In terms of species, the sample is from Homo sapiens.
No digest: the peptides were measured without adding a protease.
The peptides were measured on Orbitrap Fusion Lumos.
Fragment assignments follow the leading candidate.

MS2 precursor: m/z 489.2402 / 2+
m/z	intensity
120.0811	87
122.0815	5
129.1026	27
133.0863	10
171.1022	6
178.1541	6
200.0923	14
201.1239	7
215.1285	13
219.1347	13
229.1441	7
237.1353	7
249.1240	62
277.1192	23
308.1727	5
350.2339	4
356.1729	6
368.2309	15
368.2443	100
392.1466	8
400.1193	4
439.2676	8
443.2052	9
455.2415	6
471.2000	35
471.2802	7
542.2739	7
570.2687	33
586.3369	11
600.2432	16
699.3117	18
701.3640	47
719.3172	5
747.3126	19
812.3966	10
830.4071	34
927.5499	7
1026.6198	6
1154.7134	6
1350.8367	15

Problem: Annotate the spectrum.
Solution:
imm. F	120.0811
HV internal	237.1353
a2	249.1240
b2	277.1192
AHV internal	308.1727
FAH internal	356.1729
y3	368.2309
b3	392.1466
y4	439.2676
FAHV internal	455.2415
DFAH internal	471.2000
y5	586.3369
y6	701.3640
a6	719.3172
b6	747.3126
y7-H2O	812.3966
y7	830.4071

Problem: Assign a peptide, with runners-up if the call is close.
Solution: FEDFAHVI
Match confidence: 0.99

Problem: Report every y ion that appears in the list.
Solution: y3, y4, y5, y6 and y7.

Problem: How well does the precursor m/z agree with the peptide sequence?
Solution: The deviation from the calculated m/z of 489.2400 is +0.4 ppm.

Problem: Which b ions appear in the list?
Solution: b2, b3 and b6.

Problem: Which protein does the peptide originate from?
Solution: Pre-mRNA-processing factor 40 homolog B (PRPF40B, Q6NWY9), residues 579 to 586.